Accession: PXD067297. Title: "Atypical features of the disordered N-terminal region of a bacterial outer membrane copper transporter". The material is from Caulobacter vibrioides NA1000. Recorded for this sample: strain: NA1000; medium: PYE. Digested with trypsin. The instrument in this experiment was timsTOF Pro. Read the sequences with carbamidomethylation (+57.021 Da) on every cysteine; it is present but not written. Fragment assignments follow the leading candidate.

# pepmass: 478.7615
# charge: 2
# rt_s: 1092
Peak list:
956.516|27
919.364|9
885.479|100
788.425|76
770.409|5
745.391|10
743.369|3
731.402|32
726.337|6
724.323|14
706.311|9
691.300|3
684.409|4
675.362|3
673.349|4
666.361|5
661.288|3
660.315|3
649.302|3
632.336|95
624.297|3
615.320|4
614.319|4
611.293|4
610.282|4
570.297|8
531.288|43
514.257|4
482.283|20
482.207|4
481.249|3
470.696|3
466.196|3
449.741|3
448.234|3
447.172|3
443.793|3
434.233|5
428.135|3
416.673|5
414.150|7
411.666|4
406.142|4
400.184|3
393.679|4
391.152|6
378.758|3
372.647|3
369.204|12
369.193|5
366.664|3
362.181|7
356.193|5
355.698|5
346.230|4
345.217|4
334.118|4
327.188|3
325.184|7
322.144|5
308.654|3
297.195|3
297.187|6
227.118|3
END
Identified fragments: y5 531.288; y6 632.336; y7 731.402; y8 788.425; y9 885.479; b4 325.184; y5-NH3 514.257; y6-H2O 614.319; y8-H2O 770.409; y9-H2O 2+ 434.233; p 956.516
Call: APGVTGEGLR
Est. probability: 99%
Theoretical neutral mass: 955.5087 Da; Precursor error: -0.3 ppm; Share of listed intensity explained: 60%